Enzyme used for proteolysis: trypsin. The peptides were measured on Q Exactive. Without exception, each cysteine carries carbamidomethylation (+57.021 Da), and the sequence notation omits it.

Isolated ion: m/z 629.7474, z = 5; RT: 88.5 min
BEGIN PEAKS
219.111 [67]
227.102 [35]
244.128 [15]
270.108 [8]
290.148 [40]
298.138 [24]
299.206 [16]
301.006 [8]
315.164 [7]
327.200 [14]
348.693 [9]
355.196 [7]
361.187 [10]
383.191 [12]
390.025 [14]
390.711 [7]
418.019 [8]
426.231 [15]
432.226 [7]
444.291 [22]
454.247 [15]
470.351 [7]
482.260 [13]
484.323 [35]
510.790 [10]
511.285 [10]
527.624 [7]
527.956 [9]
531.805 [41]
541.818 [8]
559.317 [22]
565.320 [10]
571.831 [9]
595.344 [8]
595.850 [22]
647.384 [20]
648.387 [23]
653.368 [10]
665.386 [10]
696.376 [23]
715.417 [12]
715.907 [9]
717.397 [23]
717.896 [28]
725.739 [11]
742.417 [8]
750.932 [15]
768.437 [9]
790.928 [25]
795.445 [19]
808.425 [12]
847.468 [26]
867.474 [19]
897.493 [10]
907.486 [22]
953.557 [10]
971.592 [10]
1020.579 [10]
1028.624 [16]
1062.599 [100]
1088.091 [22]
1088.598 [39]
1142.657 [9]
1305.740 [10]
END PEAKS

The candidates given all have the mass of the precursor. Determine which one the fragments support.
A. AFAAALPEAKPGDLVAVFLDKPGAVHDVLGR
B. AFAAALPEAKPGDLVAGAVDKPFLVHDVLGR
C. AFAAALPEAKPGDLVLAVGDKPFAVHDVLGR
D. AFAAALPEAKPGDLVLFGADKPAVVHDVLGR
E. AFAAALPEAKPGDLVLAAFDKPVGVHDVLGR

Answer: D
Series b and y, matched ions: 17 for A, 16 for B, 18 for C, 24 for D and 18 for E.

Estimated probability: 0.99
Assignments: y4 (444.291); y5 +D (559.317); y6 +H (696.376); y6++ (348.693); y7 +V (795.445); y10 +PAV (1062.599); y10++ (531.805); y11++ +K (595.850); y12 +D (1305.740); y12++ (653.368); y14++ +GA (717.397); y15++ +F (790.928); y15+++ (527.624); y16++ +L (847.468); y16+++ (565.320); y18++ +LV (953.557); y21++ +PGD (1088.091); y21+++ (725.739); y22+++ +K (768.437); y25+++ +PEA (867.474); b2 +AF (219.111); b3 +A (290.148); b4 +A (361.187); b5 +A (432.226); b15-NH3++ (717.896); int. PE (227.102); int. DK (244.128); int. PGD (270.108); int. PEA (298.138); int. ADK (315.164); int. AAAL (327.200); int. PGDL (383.191); int. PEAK (426.231); int. PGDLV (482.260); int. PGDLVL (595.344); y15+++ isotope (527.956); y21++ isotope (1088.598)